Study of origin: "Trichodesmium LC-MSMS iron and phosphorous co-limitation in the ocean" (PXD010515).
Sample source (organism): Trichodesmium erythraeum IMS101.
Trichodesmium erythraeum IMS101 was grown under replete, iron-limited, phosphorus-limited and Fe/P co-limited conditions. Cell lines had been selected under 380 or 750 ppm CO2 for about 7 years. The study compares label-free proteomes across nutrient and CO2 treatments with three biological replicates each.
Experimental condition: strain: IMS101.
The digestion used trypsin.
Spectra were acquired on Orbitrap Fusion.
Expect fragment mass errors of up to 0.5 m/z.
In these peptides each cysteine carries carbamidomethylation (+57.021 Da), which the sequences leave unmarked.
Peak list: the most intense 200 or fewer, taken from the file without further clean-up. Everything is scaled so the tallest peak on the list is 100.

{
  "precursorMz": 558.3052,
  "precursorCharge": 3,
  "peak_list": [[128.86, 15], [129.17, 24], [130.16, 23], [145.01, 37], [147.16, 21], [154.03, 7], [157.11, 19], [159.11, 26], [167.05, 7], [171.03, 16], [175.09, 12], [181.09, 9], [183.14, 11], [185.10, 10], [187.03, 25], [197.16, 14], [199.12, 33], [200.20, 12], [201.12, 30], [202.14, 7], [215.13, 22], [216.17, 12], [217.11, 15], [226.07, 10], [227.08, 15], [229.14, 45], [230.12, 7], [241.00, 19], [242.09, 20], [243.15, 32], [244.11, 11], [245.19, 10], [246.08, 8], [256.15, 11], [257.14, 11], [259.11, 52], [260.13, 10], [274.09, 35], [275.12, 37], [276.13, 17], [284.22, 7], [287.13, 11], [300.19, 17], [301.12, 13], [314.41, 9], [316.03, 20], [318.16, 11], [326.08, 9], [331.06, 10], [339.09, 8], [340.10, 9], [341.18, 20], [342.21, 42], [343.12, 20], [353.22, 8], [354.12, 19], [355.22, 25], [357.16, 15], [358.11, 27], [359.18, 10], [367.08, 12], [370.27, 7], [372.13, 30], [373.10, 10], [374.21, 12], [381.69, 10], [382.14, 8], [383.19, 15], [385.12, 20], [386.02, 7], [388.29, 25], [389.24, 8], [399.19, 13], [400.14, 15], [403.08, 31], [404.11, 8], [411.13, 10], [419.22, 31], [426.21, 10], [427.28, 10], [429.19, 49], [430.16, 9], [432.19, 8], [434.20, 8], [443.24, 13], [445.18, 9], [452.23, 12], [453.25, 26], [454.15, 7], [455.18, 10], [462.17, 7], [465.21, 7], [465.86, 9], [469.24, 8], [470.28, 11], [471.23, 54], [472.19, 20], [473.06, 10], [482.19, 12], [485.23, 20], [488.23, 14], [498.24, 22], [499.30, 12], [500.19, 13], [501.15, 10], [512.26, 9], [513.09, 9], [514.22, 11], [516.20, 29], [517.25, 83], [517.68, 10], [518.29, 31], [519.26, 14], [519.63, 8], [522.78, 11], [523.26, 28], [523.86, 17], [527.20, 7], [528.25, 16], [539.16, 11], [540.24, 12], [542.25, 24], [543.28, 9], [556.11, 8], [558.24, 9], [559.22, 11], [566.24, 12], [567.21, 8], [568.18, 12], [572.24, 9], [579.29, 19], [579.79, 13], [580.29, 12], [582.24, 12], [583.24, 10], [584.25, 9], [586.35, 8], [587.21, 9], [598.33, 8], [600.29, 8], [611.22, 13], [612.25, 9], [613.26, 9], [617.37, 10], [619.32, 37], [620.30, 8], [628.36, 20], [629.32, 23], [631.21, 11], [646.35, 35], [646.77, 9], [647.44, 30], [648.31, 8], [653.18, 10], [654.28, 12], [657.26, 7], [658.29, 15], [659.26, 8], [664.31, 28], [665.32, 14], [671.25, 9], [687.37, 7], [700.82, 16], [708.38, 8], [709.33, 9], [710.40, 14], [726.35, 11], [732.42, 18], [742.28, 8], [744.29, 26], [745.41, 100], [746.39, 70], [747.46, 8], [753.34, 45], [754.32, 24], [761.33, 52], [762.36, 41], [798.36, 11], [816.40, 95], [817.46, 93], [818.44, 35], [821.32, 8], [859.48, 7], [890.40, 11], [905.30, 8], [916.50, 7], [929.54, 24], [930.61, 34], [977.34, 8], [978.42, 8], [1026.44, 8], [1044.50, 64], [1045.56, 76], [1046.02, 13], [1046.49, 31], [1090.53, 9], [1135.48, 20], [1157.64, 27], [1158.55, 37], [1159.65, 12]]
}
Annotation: 275.12 = y2, 388.29 = y3, 517.25 = y4, 646.35 = y5, 745.41 = y6, 816.40 = y7, 929.54 = y8, 1044.50 = y9, 522.78 = y9(2+), 1157.64 = y10, 145.01 = b2, 274.09 = b3, 403.08 = b4, 516.20 = b5, 744.29 = b7, 429.19 = b8(2+), 370.27 = y3-18, 385.12 = b4-18, 611.22 = b6-18, 629.32 = b6 or y5-17, 386.02 = b4-18 M+1, 389.24 = y3 M+1, 404.11 = b4 M+1
Possible identities:
#1 SGEELIDIAVEELKK 0.99
PTMs: none
Molecular formula: C73H125N17O27
Theoretical neutral mass: 1671.8931 Da
Mass error: +0.4 ppm
Share of listed intensity explained: 22%
Bonds covered: 12 of 14
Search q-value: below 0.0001
Order not fixed by the main ion series: S1-G2